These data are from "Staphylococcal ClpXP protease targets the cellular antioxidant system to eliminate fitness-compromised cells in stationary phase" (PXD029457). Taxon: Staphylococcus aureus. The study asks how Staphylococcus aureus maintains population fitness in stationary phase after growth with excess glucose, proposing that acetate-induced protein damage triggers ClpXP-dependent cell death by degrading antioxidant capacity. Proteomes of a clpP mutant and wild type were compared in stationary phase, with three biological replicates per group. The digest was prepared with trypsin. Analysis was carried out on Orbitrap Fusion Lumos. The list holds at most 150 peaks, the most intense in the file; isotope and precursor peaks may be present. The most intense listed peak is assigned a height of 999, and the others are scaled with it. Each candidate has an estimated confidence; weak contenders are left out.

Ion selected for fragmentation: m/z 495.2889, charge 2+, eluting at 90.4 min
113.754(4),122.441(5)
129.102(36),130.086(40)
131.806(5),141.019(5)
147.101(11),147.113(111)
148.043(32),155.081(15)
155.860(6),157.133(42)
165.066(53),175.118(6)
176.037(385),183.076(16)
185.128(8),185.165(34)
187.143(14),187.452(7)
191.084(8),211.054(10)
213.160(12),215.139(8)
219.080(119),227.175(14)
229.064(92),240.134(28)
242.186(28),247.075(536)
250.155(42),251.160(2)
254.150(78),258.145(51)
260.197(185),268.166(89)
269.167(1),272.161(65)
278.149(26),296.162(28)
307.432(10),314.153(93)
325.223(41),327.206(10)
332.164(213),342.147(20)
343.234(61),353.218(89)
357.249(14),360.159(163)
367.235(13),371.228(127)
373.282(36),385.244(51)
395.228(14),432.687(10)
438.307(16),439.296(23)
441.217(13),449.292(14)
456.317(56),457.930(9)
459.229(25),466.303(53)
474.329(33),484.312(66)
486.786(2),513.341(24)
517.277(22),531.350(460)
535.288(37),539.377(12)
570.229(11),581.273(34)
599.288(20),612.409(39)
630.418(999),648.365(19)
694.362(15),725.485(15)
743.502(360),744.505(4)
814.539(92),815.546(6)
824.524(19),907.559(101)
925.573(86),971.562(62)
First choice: [Formyl]-M[Oxidation]AIVGTIIK (0.90)
Mods: formylation on the N-terminus and oxidation on M1
Elemental formula: C44H80N10O13S
Theoretical neutral mass: 988.5627 Da
Error: +0.5 ppm
Explained intensity: 79%
Backbone bonds with an ion: 8 of 8
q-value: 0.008
From protein: Phenol-soluble modulin alpha 4 peptide (psmA4, P0C823)
Protein positions: 1-9
Protein's organism: Staphylococcus aureus
Residues the ladder does not order: none
Fragment annotation:
129.102  y1-H2O
130.086  y1-NH3
147.113  y1
148.043  a1
157.133  int AI-CO
176.037  b1
183.076  b2-CH4SO
185.128  int AI
185.165  int IV-CO
187.143  int TI-CO
213.160  int IV
215.139  int TI
219.080  a2
227.175  int II
229.064  b2-H2O
240.134  int VGT-H2O
242.186  y2-H2O
247.075  b2
254.150  int GTI-H2O
258.145  int VGT
260.197  y2
272.161  int GTI
296.162  b3-CH4SO
332.164  a3
342.147  b3-H2O
360.159  b3
371.228  int IVGT
373.282  y3
385.244  int GTII
395.228  b4-CH4SO
441.217  b4-H2O
456.317  y4-H2O
459.229  b4
474.329  y4
513.341  y5-H2O
531.350  y5
599.288  b6-H2O
612.409  y6-H2O
630.418  y6
725.485  y7-H2O
743.502  y7
744.505  y7 isotope
814.539  y8
815.546  y8 isotope